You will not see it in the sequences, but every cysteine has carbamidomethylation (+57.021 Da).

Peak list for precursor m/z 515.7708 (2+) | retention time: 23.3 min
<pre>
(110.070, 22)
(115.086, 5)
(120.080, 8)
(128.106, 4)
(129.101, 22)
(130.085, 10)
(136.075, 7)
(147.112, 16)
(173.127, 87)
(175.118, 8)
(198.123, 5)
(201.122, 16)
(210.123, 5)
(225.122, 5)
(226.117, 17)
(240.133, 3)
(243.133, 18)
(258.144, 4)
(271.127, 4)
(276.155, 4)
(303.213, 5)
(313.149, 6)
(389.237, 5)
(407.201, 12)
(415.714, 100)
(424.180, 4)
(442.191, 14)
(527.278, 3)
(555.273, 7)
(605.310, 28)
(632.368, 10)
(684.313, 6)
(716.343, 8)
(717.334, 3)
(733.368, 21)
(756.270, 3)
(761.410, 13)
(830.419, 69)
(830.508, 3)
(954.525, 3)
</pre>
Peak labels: 147.11 y1; 276.16 y2; 389.24 y3; 605.31 y5; 733.37 y6; 830.42 y7; 415.71 y7++; 201.12 b2; 129.10 y1-H2O; 130.09 y1-NH3; 258.14 y2-H2O; 716.34 y6-NH3; 407.20 y7-NH3++; 173.13 a2; 198.12 internal-PQ-CO; 225.12 internal-EI-H2O; 226.12 internal-PQ; 243.13 internal-EI; 313.15 internal-PQS; 442.19 internal-PQSE; 555.27 internal-PQSEI; 684.31 internal-PQSEIE
Proposed sequence: SIPQSEIEK (99%)
Calculated mass: 1029.5342 Da; Error: -7.0 ppm; Intensity explained: 81%; Backbone bonds with an ion: 6 of 8; Protein: Permease YjgP/YjgQ family protein (Fjoh_2110, A5FI33); Taxon: Flavobacterium johnsoniae

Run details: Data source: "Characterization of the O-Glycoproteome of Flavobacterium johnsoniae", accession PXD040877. The biological source of the sample is Flavobacterium johnsoniae UW101. Recorded for this sample: strain: UW101; material: soluble fraction; extract: SDS-PAGE gel bands, trypsin digest. Protease for the digest: trypsin. Tandem mass spectra were obtained on Orbitrap Fusion Lumos.